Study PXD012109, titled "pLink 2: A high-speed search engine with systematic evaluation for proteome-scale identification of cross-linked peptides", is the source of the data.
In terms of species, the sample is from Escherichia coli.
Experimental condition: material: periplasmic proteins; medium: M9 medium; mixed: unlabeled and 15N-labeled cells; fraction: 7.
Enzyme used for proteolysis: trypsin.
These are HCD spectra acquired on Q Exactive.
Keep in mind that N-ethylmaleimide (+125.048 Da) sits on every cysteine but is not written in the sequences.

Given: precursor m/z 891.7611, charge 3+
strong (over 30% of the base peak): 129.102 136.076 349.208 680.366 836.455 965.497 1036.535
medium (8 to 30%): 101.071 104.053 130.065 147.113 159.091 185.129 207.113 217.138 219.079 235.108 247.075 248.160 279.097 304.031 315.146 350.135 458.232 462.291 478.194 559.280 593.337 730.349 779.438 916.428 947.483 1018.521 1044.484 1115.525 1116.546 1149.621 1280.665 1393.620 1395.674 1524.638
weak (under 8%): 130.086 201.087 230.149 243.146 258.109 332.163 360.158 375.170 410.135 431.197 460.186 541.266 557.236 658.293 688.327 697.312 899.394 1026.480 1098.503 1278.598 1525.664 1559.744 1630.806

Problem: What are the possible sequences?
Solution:
  KNSQTGNWQAYDMIAEGVSMITTK, probability 99%

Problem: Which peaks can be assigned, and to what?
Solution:
Q immonium: 101.071
M immonium: 104.053
y1-H2O: 129.102
y1-NH3: 130.086
Y immonium: 136.076
y1: 147.113
W immonium: 159.091
int(IA): 185.129
int(AE): 201.087
int(AY-CO): 207.113
int(SM): 219.079
y2-H2O: 230.149
int(AY): 235.108
b2: 243.146
int(DM): 247.075
y2: 248.160
int(AEG): 258.109
int(YD): 279.097
int(WQ): 315.146
int(SMI): 332.163
y3: 349.208
int(AYD): 350.135
int(DMI): 360.158
int(GVSM): 375.170
int(YDM): 410.135
int(DMIA): 431.197
b4: 458.232
y4: 462.291
int(QAYD): 478.194
b5: 559.280
y5: 593.337
y6: 680.366
b12++: 697.312
b7: 730.349
y7: 779.438
y8: 836.455
b8-NH3: 899.394
b8: 916.428
y9-H2O: 947.483
y9: 965.497
y10-H2O: 1018.521
b9-H2O: 1026.480
y10: 1036.535
b9: 1044.484
b10-NH3: 1098.503
b10: 1115.525
y11: 1149.621
b11: 1278.598
y12: 1280.665
b12: 1393.620
y13: 1395.674
b13: 1524.638